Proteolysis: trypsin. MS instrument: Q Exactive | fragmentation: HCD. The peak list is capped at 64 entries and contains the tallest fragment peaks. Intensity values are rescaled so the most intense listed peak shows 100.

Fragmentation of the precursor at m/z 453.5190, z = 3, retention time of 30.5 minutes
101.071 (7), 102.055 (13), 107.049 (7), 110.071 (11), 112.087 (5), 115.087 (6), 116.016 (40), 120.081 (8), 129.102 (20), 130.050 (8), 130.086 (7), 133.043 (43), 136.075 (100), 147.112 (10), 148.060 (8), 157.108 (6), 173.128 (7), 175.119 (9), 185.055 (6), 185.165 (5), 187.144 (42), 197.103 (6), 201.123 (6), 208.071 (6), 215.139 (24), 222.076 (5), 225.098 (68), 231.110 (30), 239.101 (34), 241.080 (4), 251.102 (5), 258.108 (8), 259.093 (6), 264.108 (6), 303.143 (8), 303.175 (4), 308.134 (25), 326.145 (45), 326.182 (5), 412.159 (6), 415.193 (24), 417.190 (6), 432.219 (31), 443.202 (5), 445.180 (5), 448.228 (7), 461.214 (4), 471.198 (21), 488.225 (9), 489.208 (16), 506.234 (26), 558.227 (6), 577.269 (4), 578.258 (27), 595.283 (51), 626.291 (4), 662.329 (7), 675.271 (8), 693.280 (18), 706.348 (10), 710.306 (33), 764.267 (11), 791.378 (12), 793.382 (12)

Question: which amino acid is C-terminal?
Glutamate, E.

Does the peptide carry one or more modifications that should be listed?
Yes. The peptide carries the following: carbamidomethylation on C5.

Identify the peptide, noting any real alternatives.
SHTYC(cam)DYRQE, high, 99%

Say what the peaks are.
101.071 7 imm. Q
102.055 13 imm. E
107.049 7 unassigned
110.071 11 imm. H
112.087 5 imm. R-17
115.087 6 unassigned
116.016 40 unassigned
120.081 8 unassigned
129.102 20 unassigned
130.050 8 y1-18
130.086 7 unassigned
133.043 43 imm. C(cam)
136.075 100 imm. Y
147.112 10 unassigned
148.060 8 y1
157.108 6 unassigned
173.128 7 unassigned
175.119 9 unassigned
185.055 6 unassigned
185.165 5 unassigned
187.144 42 unassigned
197.103 6 a2
201.123 6 unassigned
208.071 6 unassigned
215.139 24 unassigned
222.076 5 unassigned
225.098 68 b2
231.110 30 unassigned
239.101 34 unassigned
241.080 4 unassigned
251.102 5 unassigned
258.108 8 y2-18
259.093 6 y2-17
264.108 6 unassigned
303.143 8 unassigned
303.175 4 unassigned
308.134 25 b3-18
326.145 45 b3
326.182 5 unassigned
412.159 6 unassigned
415.193 24 y3-17
417.190 6 unassigned
432.219 31 y3
443.202 5 unassigned
445.180 5 unassigned
448.228 7 int YRQ
461.214 4 a4
471.198 21 b4-18
488.225 9 unassigned
489.208 16 b4
506.234 26 unassigned
558.227 6 unassigned
577.269 4 y4-18
578.258 27 y4-17
595.283 51 y4
626.291 4 unassigned
662.329 7 unassigned
675.271 8 unassigned
693.280 18 y5-17
706.348 10 unassigned
710.306 33 y5
764.267 11 b6
791.378 12 unassigned
793.382 12 unassigned

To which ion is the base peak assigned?
It is imm. Y at m/z 136.075: the immonium ion of tyrosine.

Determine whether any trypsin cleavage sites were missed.
After R8; 1 in total.

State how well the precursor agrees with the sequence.
Taking 453.5192 as the calculated m/z, the error equals -0.4 ppm.

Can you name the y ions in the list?
y1, y3, y4 and y5.